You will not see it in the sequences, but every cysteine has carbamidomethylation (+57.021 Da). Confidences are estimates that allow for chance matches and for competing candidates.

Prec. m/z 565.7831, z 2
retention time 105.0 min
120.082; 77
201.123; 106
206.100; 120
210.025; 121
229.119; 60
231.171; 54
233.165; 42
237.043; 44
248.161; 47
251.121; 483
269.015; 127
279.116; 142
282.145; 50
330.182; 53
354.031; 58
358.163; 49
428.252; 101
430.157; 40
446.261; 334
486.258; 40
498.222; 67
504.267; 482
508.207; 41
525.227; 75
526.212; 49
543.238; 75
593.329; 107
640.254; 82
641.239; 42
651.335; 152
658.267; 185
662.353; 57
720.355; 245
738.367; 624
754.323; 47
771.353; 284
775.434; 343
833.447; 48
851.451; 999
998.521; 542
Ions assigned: 231.171: y2, 229.119: b2, 358.163: b3, 658.267: b6, 771.353: b7, 526.212: b5-H2O, 640.254: b6-H2O, 641.239: b6-NH3, 754.323: b7-NH3, 201.123: a2, 430.157: internal EGEN
What it could be:
1. DLEGENIEIV - 0.99
Calculated monoisotopic mass: 1129.5503 Da
Backbone bonds with an ion: 5 of 9
Protein: Heterogeneous nuclear ribonucleoprotein Q (SYNCRIP, O60506)

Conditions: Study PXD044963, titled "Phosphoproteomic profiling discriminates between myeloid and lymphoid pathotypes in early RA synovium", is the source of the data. Sample from Homo sapiens. Conditions of this sample: material: synovial tissue biopsy; clinical group: rheumatoid arthritis, lymphoid pathotype; treatment: none (treatment-naive); extract: total proteome. The protease used was trypsin. The instrument in this experiment was Q Exactive.